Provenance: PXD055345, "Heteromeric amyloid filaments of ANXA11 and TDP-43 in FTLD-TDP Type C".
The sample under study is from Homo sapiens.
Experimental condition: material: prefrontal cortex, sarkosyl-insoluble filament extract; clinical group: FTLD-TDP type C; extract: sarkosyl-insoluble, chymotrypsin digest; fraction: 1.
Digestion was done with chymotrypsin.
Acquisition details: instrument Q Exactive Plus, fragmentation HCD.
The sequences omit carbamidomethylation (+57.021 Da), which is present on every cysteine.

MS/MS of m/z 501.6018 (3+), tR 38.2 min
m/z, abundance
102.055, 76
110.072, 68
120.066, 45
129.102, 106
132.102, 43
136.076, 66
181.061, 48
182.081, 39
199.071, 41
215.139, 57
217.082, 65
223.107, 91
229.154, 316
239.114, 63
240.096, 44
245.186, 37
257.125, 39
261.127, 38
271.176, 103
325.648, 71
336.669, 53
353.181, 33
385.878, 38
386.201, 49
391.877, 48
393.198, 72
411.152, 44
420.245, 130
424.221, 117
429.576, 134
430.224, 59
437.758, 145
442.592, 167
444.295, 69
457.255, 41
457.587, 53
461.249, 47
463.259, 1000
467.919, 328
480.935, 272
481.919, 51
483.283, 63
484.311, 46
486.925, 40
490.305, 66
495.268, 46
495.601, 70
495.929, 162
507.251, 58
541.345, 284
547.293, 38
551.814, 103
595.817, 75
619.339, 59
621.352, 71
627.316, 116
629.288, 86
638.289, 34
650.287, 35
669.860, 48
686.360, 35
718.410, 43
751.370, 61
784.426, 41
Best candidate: DERIDRVETRIT (prob. 99%)
Mods: none
Formula: C61H107N21O23
Monoisotopic mass: 1501.7849 Da
Precursor mass error: -0.9 ppm
Organism: Homo sapiens
Precursor neutral mass: 1501.784 Da
Specificity: one end was not made by the enzyme
Interpreted peaks:
y11 3+	463.26
precursor-NH3 3+	495.93
y7 2+	437.76
y10 3+	420.25
b10-NH3 2+	627.32
y9 2+	551.81
b5	629.29
y1-H2O	102.06
b6 2+	393.20
y10-NH3 2+	621.35
precursor-H2O 3+	495.60
a2	217.08
y5	619.34
b8 2+	507.25
y2-H2O	215.14
y8 2+	495.27
y1	120.07
y6	718.41